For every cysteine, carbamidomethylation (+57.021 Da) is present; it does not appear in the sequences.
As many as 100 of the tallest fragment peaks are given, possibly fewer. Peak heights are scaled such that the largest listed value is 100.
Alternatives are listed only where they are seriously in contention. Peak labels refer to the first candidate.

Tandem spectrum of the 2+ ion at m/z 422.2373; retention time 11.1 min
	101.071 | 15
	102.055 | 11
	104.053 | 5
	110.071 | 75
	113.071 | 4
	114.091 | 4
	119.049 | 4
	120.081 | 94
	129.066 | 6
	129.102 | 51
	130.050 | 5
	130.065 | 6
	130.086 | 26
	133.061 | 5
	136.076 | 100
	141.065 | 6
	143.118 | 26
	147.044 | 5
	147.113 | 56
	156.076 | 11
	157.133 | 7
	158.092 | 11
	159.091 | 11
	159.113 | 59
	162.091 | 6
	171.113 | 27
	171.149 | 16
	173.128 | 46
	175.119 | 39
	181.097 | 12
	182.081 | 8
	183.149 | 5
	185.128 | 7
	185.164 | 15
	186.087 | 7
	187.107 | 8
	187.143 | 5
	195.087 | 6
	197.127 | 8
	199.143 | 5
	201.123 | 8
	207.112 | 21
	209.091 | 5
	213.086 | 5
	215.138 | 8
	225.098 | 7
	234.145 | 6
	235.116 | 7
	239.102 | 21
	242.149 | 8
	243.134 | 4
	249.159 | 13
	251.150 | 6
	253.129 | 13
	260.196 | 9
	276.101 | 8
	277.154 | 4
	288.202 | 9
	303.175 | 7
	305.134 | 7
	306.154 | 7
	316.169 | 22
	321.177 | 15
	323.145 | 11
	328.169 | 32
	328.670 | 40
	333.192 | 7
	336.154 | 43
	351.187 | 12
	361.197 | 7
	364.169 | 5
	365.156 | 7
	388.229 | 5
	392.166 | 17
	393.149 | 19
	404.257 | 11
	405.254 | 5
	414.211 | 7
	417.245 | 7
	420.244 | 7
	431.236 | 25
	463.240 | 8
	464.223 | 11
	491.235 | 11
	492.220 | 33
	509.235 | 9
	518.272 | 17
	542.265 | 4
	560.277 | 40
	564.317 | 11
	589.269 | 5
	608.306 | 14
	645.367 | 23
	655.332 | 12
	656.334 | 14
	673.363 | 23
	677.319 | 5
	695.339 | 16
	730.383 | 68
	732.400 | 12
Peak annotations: {"y6": 730.383, "y4": 560.277, "y5-NH3(2+)": 328.670, "y1": 175.119, "b2": 171.113, "a2": 143.118, "y3": 431.236, "y5": 673.363, "immonium Q": 101.071, "y5-NH3": 656.334, "y1-NH3": 158.092, "immonium E": 102.055, "y2": 303.175, "y3-NH3": 414.211, "y4-H2O": 542.265}
Shortlist:
1) LGLEQQR (prob. 0.99)
Molecular formula: C35H62N12O12
Matched intensity: 22%
Bond coverage: 6 of 6
Observed mass: 842.460 Da
Order not shown by the fragments: none

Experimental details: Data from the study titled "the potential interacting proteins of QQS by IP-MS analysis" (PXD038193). Taxon: Arabidopsis thaliana. Sample conditions: material: anthers; time: flower stage 12-15; genotype: QQS overexpression (35S:QQS-Flag); extract: anti-FLAG immunoprecipitation. Protease for the digest: trypsin. Fragmentation: HCD; instrument: LTQ.